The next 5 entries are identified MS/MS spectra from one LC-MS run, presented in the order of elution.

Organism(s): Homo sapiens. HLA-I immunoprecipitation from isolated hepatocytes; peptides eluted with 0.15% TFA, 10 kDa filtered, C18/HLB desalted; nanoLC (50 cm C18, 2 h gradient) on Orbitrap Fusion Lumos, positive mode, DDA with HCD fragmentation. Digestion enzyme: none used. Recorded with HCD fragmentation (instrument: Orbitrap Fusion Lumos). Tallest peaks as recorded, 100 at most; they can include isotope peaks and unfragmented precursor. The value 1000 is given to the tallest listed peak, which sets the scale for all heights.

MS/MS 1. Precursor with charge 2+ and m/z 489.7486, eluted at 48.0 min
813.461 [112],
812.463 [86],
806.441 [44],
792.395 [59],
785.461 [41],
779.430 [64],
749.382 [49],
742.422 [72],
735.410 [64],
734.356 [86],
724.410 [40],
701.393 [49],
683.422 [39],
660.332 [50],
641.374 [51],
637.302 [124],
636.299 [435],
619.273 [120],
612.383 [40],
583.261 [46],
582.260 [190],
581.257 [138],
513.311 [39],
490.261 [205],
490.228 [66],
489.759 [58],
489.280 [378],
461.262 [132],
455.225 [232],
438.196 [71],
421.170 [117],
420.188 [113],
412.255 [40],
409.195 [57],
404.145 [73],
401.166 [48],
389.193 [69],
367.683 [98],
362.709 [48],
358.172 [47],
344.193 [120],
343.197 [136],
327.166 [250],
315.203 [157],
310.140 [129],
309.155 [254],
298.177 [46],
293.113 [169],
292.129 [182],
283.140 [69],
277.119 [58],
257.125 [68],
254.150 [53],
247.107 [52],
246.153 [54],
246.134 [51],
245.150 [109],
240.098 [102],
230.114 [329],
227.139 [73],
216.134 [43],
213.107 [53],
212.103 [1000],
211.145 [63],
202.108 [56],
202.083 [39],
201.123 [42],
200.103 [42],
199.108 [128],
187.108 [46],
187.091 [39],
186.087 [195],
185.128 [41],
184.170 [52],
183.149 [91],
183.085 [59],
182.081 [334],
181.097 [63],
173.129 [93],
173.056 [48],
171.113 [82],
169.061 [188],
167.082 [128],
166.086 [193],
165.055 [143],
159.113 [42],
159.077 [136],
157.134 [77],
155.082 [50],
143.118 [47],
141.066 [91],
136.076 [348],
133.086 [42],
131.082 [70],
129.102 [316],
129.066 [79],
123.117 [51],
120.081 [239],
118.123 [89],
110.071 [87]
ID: ASALPTQQY
Match probability: 0.99
Calculated monoisotopic mass: 977.4818 Da | Precursor error: +0.9 ppm | Share of listed intensity explained: 44% | Protein's organism: Homo sapiens | Observed mass: 977.483 Da
Labelled peaks:
- 131.082: a2
- 136.076: imm Y
- 141.066: b2-H2O
- 159.077: b2
- 182.081: y1
- 183.085: y1 13C
- 212.103: b3-H2O
- 213.107: b3-H2O 13C
- 230.114: b3
- 292.129: y2-H2O
- 293.113: y2-NH3
- 309.155: int PTQ-H2O
- 310.140: y2
- 315.203: a4
- 327.166: int PTQ
- 343.197: b4
- 358.172: int TQQ
- 420.188: y3-H2O
- 421.170: y3-NH3
- 438.196: y3
- 455.225: int PTQQ
- 619.273: y5-NH3
- 636.299: y5
- 637.302: y5 13C
- 749.382: y6

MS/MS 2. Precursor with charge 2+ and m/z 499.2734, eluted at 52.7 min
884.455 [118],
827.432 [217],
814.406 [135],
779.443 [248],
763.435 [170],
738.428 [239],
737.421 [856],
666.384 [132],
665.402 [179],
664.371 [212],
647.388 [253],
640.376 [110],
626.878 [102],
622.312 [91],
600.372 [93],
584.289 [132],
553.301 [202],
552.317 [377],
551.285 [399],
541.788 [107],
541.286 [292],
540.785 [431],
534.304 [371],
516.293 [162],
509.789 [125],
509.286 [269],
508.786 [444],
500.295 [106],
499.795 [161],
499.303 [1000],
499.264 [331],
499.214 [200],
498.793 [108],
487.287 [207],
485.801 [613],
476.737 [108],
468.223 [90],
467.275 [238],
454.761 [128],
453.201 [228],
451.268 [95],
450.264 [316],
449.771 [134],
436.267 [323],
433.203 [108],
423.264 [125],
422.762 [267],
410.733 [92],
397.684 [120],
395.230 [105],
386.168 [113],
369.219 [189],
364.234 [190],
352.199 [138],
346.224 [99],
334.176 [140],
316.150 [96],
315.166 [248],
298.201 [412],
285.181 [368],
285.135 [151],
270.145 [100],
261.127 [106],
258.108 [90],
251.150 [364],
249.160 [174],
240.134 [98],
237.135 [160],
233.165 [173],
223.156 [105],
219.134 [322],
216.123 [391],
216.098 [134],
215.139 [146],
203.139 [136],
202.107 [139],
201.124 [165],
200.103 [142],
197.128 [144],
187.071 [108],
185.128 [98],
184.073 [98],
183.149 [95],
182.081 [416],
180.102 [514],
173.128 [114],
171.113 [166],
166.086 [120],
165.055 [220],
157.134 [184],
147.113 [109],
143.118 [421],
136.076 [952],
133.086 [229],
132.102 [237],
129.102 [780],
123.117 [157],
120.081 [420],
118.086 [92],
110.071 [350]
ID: LM[Oxidation]AISATFK
Match probability: 0.90
Calculated monoisotopic mass: 996.5314 Da | Precursor error: +0.8 ppm | Share of listed intensity explained: 15% | Protein's organism: Homo sapiens | Observed mass: 996.532 Da
Labelled peaks:
- 120.081: imm F
- 129.102: y1-H2O
- 147.113: y1
- 197.128: b2-CH4SO
- 261.127: b2
- 395.230: y3
- 467.275: parent-CH4SO²⁺
- 553.301: y5
- 666.384: y6
- 737.421: y7
- 738.428: y7 13C
- 884.455: y8

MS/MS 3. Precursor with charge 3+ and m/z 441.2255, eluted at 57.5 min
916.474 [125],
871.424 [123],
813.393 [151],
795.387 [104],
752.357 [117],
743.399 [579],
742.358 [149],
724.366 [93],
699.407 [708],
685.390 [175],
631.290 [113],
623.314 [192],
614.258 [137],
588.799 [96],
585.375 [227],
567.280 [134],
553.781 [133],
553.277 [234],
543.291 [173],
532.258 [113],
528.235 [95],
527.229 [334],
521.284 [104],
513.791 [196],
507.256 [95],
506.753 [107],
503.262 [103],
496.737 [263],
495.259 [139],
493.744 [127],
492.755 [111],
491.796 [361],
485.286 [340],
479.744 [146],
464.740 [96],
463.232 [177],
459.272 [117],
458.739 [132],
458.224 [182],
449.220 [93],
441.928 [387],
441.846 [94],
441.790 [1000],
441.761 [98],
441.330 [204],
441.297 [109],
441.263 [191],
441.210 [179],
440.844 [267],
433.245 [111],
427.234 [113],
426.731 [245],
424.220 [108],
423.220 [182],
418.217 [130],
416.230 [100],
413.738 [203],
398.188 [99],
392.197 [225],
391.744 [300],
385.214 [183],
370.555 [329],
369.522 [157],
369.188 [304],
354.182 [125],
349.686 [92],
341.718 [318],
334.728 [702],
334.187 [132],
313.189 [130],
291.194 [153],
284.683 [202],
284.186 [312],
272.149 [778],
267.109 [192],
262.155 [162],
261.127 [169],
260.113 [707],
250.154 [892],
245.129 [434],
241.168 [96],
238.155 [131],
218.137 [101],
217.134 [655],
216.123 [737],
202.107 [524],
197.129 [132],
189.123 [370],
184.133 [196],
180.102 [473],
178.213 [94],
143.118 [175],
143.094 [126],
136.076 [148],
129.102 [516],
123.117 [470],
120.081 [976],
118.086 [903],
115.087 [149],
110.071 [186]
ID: IM[Oxidation]HESKPFFAV
Match probability: 0.98
Calculated monoisotopic mass: 1320.6536 Da | Precursor error: +0.8 ppm | Share of listed intensity explained: 16% | Protein's organism: Homo sapiens | Observed mass: 1320.655 Da
Labelled peaks:
- 110.071: imm H
- 118.086: y1
- 120.081: imm F
- 189.123: y2
- 197.129: b2-CH4SO
- 261.127: b2
- 334.187: b3-CH4SO
- 398.188: b3
- 463.232: b4-CH4SO
- 493.744: b8²⁺
- 527.229: b4
- 528.235: b4 13C
- 567.280: b9²⁺
- 614.258: b5
- 742.358: b6

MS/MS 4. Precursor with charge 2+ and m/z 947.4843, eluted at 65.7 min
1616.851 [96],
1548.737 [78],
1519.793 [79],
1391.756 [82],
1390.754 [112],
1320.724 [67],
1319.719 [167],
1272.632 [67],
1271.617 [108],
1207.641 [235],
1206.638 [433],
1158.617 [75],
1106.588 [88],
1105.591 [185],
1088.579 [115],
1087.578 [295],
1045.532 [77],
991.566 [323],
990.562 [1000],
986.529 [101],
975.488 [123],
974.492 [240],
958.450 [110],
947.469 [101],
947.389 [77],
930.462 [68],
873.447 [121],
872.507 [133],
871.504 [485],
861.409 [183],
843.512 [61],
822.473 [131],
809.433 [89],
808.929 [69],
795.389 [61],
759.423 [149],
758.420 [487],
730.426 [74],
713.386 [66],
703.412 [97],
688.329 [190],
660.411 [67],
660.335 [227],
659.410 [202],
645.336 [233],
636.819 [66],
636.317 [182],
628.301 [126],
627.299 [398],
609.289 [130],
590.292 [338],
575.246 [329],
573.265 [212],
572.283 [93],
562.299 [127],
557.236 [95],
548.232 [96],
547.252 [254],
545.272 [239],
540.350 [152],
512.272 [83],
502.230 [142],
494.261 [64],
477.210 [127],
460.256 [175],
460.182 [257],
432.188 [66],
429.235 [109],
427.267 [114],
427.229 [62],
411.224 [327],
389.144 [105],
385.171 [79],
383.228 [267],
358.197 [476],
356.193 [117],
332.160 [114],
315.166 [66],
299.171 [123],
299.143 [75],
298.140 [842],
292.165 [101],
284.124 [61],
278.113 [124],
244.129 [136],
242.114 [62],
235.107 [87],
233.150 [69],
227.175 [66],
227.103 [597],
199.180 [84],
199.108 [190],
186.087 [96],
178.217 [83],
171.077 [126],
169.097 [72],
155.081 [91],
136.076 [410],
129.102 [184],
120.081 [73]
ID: GGYPEAITDPAYKGQILT
Match probability: 0.99
Calculated monoisotopic mass: 1892.9520 Da | Precursor error: +1.1 ppm | Share of listed intensity explained: 49% | Protein's organism: Homo sapiens | Observed mass: 1892.954 Da
Labelled peaks:
- 136.076: imm Y
- 233.150: y2
- 278.113: b3
- 284.124: int DPA
- 298.140: int PEA
- 299.143: int PEA 13C
- 299.171: int GQI
- 332.160: int PAY
- 385.171: int TDPA
- 411.224: int PEAI
- 427.267: int KGQI
- 460.256: int PAYK
- 512.272: int PEAIT
- 547.252: a6
- 557.236: b6-H2O
- 575.246: b6
- 627.299: int PEAITD
- 628.301: int PEAITD 13C
- 645.336: int PAYKGQ
- 659.410: y6
- 660.335: a7
- 660.411: y6 13C
- 688.329: b7
- 808.929: y15²⁺
- 809.433: y15²⁺ 13C
- 822.473: y7
- 990.562: y9
- 991.566: y9 13C
- 1087.578: y10-H2O
- 1088.579: y10-H2O 13C
- 1105.591: y10
- 1106.588: y10 13C
- 1206.638: y11
- 1207.641: y11 13C
- 1319.719: y12
- 1320.724: y12 13C
- 1390.754: y13
- 1391.756: y13 13C
- 1519.793: y14
- 1548.737: b15
- 1616.851: y15

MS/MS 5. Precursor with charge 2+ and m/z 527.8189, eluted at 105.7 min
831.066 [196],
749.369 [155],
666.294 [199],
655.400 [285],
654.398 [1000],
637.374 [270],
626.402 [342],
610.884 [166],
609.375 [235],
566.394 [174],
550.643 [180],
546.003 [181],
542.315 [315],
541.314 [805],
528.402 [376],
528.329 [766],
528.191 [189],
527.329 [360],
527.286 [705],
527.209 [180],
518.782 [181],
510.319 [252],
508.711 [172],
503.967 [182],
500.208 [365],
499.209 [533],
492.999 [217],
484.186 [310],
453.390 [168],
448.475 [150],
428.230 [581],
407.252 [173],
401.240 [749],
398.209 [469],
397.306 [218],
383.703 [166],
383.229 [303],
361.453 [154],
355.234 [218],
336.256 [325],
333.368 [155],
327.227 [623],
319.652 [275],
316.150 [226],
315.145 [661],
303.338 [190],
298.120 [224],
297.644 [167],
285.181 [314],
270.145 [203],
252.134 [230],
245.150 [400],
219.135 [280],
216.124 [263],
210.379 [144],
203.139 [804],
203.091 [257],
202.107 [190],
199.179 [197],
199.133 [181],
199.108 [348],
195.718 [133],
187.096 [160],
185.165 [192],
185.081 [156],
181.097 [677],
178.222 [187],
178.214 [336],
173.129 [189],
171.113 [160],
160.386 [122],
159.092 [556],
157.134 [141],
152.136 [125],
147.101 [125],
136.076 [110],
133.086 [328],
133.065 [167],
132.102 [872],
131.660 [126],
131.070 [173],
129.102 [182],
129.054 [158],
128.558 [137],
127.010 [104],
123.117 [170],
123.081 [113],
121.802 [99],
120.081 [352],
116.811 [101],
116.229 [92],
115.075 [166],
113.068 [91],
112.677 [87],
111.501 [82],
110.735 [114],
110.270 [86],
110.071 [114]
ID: WQLLLPTAL
Match probability: 0.99
Calculated monoisotopic mass: 1053.6223 Da | Precursor error: +0.9 ppm | Share of listed intensity explained: 33% | Observed mass: 1053.623 Da
Labelled peaks:
- 132.102: y1
- 159.092: imm W
- 203.139: y2
- 252.134: int PTA-H2O
- 270.145: int PTA
- 298.120: b2-NH3
- 315.145: b2
- 316.150: b2 13C
- 355.234: int QLL
- 383.229: y4-H2O
- 401.240: y4
- 428.230: b3
- 541.314: b4
- 542.315: b4 13C
- 626.402: a5
- 637.374: b5-NH3
- 654.398: b5
- 655.400: b5 13C